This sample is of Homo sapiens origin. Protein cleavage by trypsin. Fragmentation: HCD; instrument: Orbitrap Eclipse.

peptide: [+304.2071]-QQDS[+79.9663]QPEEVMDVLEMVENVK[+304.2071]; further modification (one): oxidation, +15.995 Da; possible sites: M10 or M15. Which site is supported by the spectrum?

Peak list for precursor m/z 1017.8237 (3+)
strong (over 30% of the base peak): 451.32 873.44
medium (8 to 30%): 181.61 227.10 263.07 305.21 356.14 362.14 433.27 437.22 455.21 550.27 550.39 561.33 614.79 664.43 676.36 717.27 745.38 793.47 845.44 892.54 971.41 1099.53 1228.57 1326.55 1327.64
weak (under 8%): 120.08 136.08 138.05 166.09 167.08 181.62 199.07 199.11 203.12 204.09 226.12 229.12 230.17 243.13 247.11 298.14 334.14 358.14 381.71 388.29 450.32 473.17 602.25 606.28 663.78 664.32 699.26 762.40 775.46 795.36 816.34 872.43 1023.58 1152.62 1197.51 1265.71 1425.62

With the modification on M10 there is a fit to y6 at 1023.58, y7 at 1152.62 and y8 at 1265.71; with it on M15 there is not. Site assignment: M10 ([+304.2071]-QQDS[+79.9663]QPEEVM[+15.9949]DVLEMVENVK[+304.2071]).

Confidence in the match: 99%
Matched peaks: int PE-CO at 199.11; int QP at 226.12; int PE at 227.10; int EV at 229.12; int LE at 243.13; int VM[+15.9949] at 247.11; int M[+15.9949]D at 263.07; tag ion at 305.21; int PEE at 356.14; int VM[+15.9949]D at 362.14; b1 at 433.27; y1 at 451.32; int PEEV at 455.21; y2 at 550.39; b2 at 561.33; int PEEVM[+15.9949] at 602.25; y3 at 664.43; b3 at 676.36; int PEEVM[+15.9949]D at 717.27; b4-H3PO4 at 745.38; y4-H2O at 775.46; y4 at 793.47; b5-H3PO4 at 873.44; y5 at 892.54; b5 at 971.41; y6 at 1023.58; b7-H3PO4 at 1099.53; y7 at 1152.62; b7 at 1197.51; b8-H3PO4 at 1228.57; y8 at 1265.71; b8 at 1326.55; b9-H3PO4 at 1327.64; b9 at 1425.62